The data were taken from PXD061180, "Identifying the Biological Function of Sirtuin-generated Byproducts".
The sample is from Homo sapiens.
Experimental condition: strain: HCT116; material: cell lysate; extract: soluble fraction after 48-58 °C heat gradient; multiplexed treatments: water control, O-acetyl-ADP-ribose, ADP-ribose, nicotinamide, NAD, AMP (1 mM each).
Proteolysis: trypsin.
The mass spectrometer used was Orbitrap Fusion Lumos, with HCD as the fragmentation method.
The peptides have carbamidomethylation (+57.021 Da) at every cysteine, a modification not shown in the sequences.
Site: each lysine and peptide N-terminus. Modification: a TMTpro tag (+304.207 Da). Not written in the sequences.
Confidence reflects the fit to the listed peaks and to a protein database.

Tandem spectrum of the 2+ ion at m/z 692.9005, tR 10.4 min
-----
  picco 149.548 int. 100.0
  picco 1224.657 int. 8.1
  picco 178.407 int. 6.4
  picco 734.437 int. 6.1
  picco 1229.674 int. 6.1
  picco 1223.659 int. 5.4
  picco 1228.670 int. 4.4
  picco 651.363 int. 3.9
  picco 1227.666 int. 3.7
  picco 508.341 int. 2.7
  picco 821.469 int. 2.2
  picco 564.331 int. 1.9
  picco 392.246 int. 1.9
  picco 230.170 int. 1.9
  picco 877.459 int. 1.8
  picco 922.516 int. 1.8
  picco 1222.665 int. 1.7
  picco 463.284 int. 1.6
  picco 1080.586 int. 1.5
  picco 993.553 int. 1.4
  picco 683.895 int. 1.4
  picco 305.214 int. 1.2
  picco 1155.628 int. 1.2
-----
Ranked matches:
1) SATSPEGK	secure
Calculated mass: 1383.7855 Da; Error: +0.7 ppm; Explained intensity: 17%; Source protein: Elongation factor 2 (EEF2, P13639); Position in protein: 276-283; Observed mass: 1383.786 Da
Ion assignments:
-----
  picco 149.548 int. 100.0 = n/a
  picco 1224.657 int. 8.1 = n/a
  picco 178.407 int. 6.4 = n/a
  picco 734.437 int. 6.1 = y4
  picco 1229.674 int. 6.1 = n/a
  picco 1223.659 int. 5.4 = n/a
  picco 1228.670 int. 4.4 = n/a
  picco 651.363 int. 3.9 = b4
  picco 1227.666 int. 3.7 = n/a
  picco 508.341 int. 2.7 = y2
  picco 821.469 int. 2.2 = y5
  picco 564.331 int. 1.9 = b3
  picco 392.246 int. 1.9 = b1
  picco 230.170 int. 1.9 = n/a
  picco 877.459 int. 1.8 = b6
  picco 922.516 int. 1.8 = y6
  picco 1222.665 int. 1.7 = n/a
  picco 463.284 int. 1.6 = b2
  picco 1080.586 int. 1.5 = n/a
  picco 993.553 int. 1.4 = y7
  picco 683.895 int. 1.4 = prec-H2O 2+
  picco 305.214 int. 1.2 = intact tag
  picco 1155.628 int. 1.2 = n/a
-----